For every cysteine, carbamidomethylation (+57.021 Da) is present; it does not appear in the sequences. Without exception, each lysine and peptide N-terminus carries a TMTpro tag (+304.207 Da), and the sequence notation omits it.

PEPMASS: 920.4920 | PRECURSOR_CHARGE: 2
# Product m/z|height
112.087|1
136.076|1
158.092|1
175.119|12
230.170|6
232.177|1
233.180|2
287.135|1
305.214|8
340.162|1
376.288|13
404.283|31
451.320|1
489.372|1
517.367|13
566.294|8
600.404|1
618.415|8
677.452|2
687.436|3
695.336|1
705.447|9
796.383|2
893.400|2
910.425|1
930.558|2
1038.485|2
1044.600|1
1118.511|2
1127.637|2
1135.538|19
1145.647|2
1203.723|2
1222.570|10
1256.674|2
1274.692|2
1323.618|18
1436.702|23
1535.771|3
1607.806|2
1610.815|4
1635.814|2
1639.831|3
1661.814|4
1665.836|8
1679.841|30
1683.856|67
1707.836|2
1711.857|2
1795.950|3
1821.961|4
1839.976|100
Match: VITSPGANTEYVER
Match confidence: very strong
Close rivals: none in contention
Elemental formula: C74[13C]7H131N19[15N]2O27
Explained intensity: 68%
From protein: LIM domain-binding protein 3-like isoform X3 (LOC103060090, A0A9F2R7M6)
Assigned peaks:
m/z 112.09: immonium R-NH3
m/z 136.08: immonium Y
m/z 158.09: y(1)-NH3
m/z 175.12: y(1)
m/z 287.14: y(2)-NH3
m/z 305.21: intact tag
m/z 340.16: PGAN internal
m/z 376.29: a(1)
m/z 404.28: b(1)
m/z 489.37: a(2)
m/z 517.37: b(2)
m/z 566.29: y(4)
m/z 600.40: b(3)-H2O
m/z 618.42: b(3)
m/z 677.45: a(4)
m/z 687.44: b(4)-H2O
m/z 695.34: y(5)
m/z 705.45: b(4)
m/z 796.38: y(6)
m/z 893.40: y(7)-NH3
m/z 910.43: y(7)
m/z 930.56: b(7)
m/z 1038.49: y(9)
m/z 1044.60: b(8)
m/z 1118.51: y(10)-NH3
m/z 1127.64: b(9)-H2O
m/z 1135.54: y(10)
m/z 1145.65: b(9)
m/z 1222.57: y(11)
m/z 1256.67: b(10)-H2O
m/z 1274.69: b(10)
m/z 1323.62: y(12)
m/z 1436.70: y(13)
m/z 1839.98: precursor

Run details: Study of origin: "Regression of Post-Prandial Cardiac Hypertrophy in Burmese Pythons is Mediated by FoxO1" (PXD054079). The sample is from Python bivittatus. Sample conditions: material: heart ventricle tissue; mixed: pooled feeding timepoints (TMT multiplex). Protein cleavage by trypsin. The mass spectrometer was Q Exactive HF-X. Fragments with a clear isotope pattern were recalculated as singly charged ions.